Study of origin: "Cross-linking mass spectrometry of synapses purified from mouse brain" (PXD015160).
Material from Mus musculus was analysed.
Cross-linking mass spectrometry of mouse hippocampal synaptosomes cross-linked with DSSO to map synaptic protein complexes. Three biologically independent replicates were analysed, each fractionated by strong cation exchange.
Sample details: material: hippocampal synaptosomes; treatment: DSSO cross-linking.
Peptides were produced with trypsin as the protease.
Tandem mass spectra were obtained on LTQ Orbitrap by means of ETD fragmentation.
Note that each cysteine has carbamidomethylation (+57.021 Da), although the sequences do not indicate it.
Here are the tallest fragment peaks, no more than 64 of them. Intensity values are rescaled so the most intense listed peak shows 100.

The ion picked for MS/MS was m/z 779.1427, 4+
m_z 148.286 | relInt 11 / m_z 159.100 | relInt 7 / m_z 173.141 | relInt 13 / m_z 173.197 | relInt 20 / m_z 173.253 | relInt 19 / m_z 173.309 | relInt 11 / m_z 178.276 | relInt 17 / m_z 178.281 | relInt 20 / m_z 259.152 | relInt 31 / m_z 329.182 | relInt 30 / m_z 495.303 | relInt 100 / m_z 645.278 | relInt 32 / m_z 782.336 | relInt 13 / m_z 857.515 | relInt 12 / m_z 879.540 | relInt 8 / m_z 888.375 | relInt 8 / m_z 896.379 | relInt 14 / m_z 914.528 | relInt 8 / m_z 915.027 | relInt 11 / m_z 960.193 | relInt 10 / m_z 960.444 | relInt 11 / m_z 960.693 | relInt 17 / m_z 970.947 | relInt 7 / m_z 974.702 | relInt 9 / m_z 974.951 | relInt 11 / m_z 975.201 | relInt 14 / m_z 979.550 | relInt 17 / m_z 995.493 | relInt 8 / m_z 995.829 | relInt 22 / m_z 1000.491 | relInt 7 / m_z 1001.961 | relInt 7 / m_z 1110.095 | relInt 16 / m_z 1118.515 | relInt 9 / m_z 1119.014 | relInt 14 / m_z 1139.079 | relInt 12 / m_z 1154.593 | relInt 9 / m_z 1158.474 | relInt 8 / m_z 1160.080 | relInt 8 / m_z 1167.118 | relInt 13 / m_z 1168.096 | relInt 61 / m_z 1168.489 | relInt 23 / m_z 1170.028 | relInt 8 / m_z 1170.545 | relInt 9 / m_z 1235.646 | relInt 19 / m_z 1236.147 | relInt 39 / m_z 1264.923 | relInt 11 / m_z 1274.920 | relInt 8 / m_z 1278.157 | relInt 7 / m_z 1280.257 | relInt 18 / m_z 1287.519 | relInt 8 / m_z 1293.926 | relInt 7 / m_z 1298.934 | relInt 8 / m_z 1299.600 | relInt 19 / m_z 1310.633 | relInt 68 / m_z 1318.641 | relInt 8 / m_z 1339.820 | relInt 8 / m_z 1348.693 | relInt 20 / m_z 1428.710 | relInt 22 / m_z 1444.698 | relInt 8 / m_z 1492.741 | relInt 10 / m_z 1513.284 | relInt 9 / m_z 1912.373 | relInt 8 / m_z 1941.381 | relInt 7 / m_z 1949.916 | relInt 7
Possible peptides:
  VLQHLITGHPLLIPYDEDFNHEPCQK	fairly confident
Mods: only the fixed ones
Molecular formula: C141H213N37O41S
Calculated mass: 3112.5440 Da
Mass error: -0.8 ppm
Protein's organism: Mus musculus
Stretches of unproven order: V1-H4, L5-G8, H9-L12, I13-D16, D18-F19, E22-P23
Peak annotations:
m_z 148.286 | relInt 11 | annotation unknown / m_z 159.100 | relInt 7 | annotation unknown / m_z 173.141 | relInt 13 | annotation unknown / m_z 173.197 | relInt 20 | annotation unknown / m_z 173.253 | relInt 19 | annotation unknown / m_z 173.309 | relInt 11 | annotation unknown / m_z 178.276 | relInt 17 | annotation unknown / m_z 178.281 | relInt 20 | annotation unknown / m_z 259.152 | relInt 31 | annotation z2 / m_z 329.182 | relInt 30 | annotation unknown / m_z 495.303 | relInt 100 | annotation c4 / m_z 645.278 | relInt 32 | annotation z5 / m_z 782.336 | relInt 13 | annotation z6 / m_z 857.515 | relInt 12 | annotation unknown / m_z 879.540 | relInt 8 | annotation c8 / m_z 888.375 | relInt 8 | annotation z14 2+ / m_z 896.379 | relInt 14 | annotation z7 / m_z 914.528 | relInt 8 | annotation c16 2+ / m_z 915.027 | relInt 11 | annotation c16 2+ iso1 / m_z 960.193 | relInt 10 | annotation unknown / m_z 960.444 | relInt 11 | annotation unknown / m_z 960.693 | relInt 17 | annotation unknown / m_z 970.947 | relInt 7 | annotation unknown / m_z 974.702 | relInt 9 | annotation unknown / m_z 974.951 | relInt 11 | annotation unknown / m_z 975.201 | relInt 14 | annotation unknown / m_z 979.550 | relInt 17 | annotation unknown / m_z 995.493 | relInt 8 | annotation c25 3+ / m_z 995.829 | relInt 22 | annotation c25 3+ iso1 / m_z 1000.491 | relInt 7 | annotation unknown / m_z 1001.961 | relInt 7 | annotation unknown / m_z 1110.095 | relInt 16 | annotation c19 2+ / m_z 1118.515 | relInt 9 | annotation z18 2+ / m_z 1119.014 | relInt 14 | annotation z18 2+ iso1 / m_z 1139.079 | relInt 12 | annotation unknown / m_z 1154.593 | relInt 9 | annotation unknown / m_z 1158.474 | relInt 8 | annotation z9 / m_z 1160.080 | relInt 8 | annotation unknown / m_z 1167.118 | relInt 13 | annotation c20 2+ / m_z 1168.096 | relInt 61 | annotation unknown / m_z 1168.489 | relInt 23 | annotation unknown / m_z 1170.028 | relInt 8 | annotation unknown / m_z 1170.545 | relInt 9 | annotation unknown / m_z 1235.646 | relInt 19 | annotation c21 2+ / m_z 1236.147 | relInt 39 | annotation c21 2+ iso1 / m_z 1264.923 | relInt 11 | annotation unknown / m_z 1274.920 | relInt 8 | annotation unknown / m_z 1278.157 | relInt 7 | annotation unknown / m_z 1280.257 | relInt 18 | annotation unknown / m_z 1287.519 | relInt 8 | annotation z10 / m_z 1293.926 | relInt 7 | annotation unknown / m_z 1298.934 | relInt 8 | annotation unknown / m_z 1299.600 | relInt 19 | annotation unknown / m_z 1310.633 | relInt 68 | annotation z22 2+ / m_z 1318.641 | relInt 8 | annotation unknown / m_z 1339.820 | relInt 8 | annotation c12 / m_z 1348.693 | relInt 20 | annotation c23 2+ / m_z 1428.710 | relInt 22 | annotation c24 2+ / m_z 1444.698 | relInt 8 | annotation unknown / m_z 1492.741 | relInt 10 | annotation c25 2+ / m_z 1513.284 | relInt 9 | annotation unknown / m_z 1912.373 | relInt 8 | annotation unknown / m_z 1941.381 | relInt 7 | annotation unknown / m_z 1949.916 | relInt 7 | annotation unknown